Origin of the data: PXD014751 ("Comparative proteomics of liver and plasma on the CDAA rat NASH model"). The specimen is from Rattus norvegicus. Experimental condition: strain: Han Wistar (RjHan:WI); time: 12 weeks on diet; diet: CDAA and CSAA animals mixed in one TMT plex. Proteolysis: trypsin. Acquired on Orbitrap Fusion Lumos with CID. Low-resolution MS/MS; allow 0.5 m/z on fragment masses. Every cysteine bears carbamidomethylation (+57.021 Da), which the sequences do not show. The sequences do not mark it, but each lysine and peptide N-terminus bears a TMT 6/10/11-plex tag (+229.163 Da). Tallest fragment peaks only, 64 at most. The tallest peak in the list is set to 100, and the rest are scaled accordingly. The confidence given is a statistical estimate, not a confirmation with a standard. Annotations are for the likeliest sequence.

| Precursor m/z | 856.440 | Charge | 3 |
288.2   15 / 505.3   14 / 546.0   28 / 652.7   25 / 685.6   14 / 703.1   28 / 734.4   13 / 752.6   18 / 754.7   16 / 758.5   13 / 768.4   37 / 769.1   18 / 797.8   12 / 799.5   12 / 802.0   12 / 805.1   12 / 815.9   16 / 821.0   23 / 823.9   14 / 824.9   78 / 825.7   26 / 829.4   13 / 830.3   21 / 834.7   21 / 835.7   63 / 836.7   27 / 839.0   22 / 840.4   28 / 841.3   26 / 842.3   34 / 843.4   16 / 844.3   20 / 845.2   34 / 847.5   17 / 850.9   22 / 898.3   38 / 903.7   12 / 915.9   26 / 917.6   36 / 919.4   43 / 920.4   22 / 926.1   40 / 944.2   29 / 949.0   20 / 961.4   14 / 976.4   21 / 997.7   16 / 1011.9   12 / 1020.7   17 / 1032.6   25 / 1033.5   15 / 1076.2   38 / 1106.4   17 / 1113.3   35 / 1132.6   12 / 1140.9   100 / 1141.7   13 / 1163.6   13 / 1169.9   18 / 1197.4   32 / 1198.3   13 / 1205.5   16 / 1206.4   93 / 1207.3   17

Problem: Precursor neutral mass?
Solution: 2566.298 Da, which is the difference m/z − 1.00728 multiplied by 3.

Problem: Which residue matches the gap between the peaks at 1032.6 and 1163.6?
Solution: Here the gap is 131.0, a match for methionine (M) with its residue mass of 131.0.

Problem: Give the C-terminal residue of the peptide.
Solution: R, that is, arginine.

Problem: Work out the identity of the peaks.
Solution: 288.2 [y2 +LR], 734.4 [y6], 919.4 [y8 +GQ], 1032.6 [y9 +L], 1163.6 [y10 +M], 1020.7 [y17(2+)], 1113.3 [y19(2+) +GQ], 847.5 [b5], 652.7 [b9(2+)], 703.1 [b10(2+) +T], 768.4 [b11(2+) +M], 824.9 [b12(2+) +L], 917.6 [b14(2+) +GQ], 1076.2 [b17(2+) +STE], 1140.9 [b18(2+) +E], 1197.4 [b19(2+) +L], 829.4 [b5-H2O], 844.3 [y7-H2O or b13-H2O(2+)], 961.4 [b6 or b15(2+)], 920.4 [y8+i], 1033.5 [y9+i]

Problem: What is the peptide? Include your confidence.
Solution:
* LGQYRNEVNTMLGQSTEELR (0.99)

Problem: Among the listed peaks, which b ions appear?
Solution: b5, b9, b10, b11, b12, b14, b17, b18 and b19.

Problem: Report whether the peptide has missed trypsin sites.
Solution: After R5; 1 in total.